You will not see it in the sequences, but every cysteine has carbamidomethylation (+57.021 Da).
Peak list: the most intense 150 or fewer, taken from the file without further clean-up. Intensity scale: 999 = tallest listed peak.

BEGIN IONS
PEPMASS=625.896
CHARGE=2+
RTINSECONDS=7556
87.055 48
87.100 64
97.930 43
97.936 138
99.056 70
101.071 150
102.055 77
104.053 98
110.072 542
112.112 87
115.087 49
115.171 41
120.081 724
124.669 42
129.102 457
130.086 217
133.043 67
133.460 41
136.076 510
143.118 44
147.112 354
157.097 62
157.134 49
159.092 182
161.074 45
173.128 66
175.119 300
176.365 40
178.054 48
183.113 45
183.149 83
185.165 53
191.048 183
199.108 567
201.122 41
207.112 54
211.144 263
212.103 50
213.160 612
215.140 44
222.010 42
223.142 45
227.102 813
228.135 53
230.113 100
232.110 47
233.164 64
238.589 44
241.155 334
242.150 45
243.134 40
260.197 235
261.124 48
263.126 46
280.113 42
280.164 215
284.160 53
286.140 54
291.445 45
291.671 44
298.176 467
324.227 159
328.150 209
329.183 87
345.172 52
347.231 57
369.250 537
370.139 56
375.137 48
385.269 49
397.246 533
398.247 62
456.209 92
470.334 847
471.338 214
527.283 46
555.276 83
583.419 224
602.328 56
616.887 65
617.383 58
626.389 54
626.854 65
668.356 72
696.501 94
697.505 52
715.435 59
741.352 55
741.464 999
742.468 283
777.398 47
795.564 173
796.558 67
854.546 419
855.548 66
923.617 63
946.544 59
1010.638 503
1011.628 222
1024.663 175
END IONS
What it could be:
1. PETQVLLPLLK [0.90]
Formula: C59H103N13O16
Share of listed intensity explained: 33%
Backbone bonds with an ion: 8 of 10
Source protein: Trifunctional purine biosynthetic protein adenosine-3 (NEMVEDRAFT_v1g114087, A7SD96)
Position in protein: 298-308
Taxon: Nematostella vectensis
Measured neutral mass: 1249.777 Da
Termini: one end was not made by the enzyme
Assignments:
ion	m/z
imm. Q	101.07
imm. E	102.06
y1-18	129.10
y1-17	130.09
y1	147.11
a2	199.11
b2	227.10
y2	260.20
internal LLP	324.23
b3	328.15
internal TQV	329.18
b4	456.21
y4	470.33
y4 iso1	471.34
a5	527.28
b5	555.28
y5	583.42
p-18^2	616.89
b6	668.36
y6	696.50
y6 iso1	697.51
y7	795.56
y8	923.62
y9	1024.66

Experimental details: In terms of species, the sample is from Nematostella vectensis. The protein sample was treated with trypsin for digestion. Tandem mass spectra were obtained on Q Exactive by means of HCD fragmentation.